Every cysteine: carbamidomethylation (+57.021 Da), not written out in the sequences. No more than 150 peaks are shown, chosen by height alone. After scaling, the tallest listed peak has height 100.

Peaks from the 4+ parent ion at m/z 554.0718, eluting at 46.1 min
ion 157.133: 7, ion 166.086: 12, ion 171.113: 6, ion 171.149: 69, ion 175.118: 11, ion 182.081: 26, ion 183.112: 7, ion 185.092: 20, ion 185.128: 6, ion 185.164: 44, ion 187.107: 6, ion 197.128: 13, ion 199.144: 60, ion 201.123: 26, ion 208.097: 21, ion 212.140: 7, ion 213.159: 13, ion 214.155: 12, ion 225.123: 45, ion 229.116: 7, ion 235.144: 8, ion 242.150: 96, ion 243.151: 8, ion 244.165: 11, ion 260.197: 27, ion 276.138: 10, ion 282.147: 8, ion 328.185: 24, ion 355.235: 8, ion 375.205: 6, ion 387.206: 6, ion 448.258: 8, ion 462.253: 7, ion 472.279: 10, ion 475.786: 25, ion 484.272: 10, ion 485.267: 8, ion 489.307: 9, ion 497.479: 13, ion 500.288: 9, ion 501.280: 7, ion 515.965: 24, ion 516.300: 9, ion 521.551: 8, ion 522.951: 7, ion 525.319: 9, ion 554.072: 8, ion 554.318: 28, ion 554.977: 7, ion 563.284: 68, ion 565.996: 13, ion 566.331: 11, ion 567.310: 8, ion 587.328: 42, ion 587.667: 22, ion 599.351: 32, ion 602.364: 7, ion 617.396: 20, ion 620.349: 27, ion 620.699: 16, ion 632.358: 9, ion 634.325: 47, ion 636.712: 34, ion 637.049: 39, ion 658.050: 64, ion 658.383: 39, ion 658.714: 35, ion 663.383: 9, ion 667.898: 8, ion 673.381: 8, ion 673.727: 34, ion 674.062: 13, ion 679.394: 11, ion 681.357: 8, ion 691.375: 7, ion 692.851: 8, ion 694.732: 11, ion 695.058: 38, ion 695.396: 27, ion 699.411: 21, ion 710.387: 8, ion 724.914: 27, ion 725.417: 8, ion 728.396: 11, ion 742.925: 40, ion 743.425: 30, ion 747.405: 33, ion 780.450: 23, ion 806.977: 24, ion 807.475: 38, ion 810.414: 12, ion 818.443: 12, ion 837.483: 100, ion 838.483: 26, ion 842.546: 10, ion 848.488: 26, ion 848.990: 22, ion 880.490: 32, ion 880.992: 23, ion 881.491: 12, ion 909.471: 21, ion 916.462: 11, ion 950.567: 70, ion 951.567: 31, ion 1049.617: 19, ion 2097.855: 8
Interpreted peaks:
mz,ion
260.197,y2+
489.307,y4+
617.396,y5+
780.450,y6+
837.483,y7+
950.567,y8+
475.786,y8++
1049.617,y9+
525.319,y9++
699.411,y12++
742.925,y13++
806.977,y14++
880.490,y15++
587.328,y15+++
620.349,y16+++
658.050,y17+++
242.150,b2+
355.235,b3+
632.358,b11++
472.279,y4-NH3+
848.488,y15-CH4SO++
225.123,b2-NH3+
214.155,a2+
554.072,precursor++++
375.205,int. VM[Oxidation]K
448.258,int. GKYV
243.151,b2+ isotope
587.667,y15+++ isotope
658.383,y17+++ isotope
658.714,y17+++ 2nd isotope
743.425,y13++ isotope
807.475,y14++ isotope
838.483,y7+ isotope
848.990,y15-CH4SO++ isotope
880.992,y15++ isotope
881.491,y15++ 2nd isotope
951.567,y8+ isotope
Proposed peptide: LQLVM[Oxidation]KSGKYVLGYKQTLK - 0.99
PTMs: oxidation on M5; Calculated monoisotopic mass: 2212.2653 Da; Intensity explained: 48%; Source protein: Large ribosomal subunit protein eL30 (Rpl30, P62889); Residues: 18-36; Taxon: Mus musculus; Precursor neutral mass: 2212.258 Da; Residues the ladder does not order: L1-Q2, G8-Y10, Q16-T17, L18-K19

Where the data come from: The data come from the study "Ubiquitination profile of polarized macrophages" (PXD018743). Organism of origin: Mus musculus. Proteolysis was carried out with trypsin. Instrument: Q Exactive (fragmentation by HCD).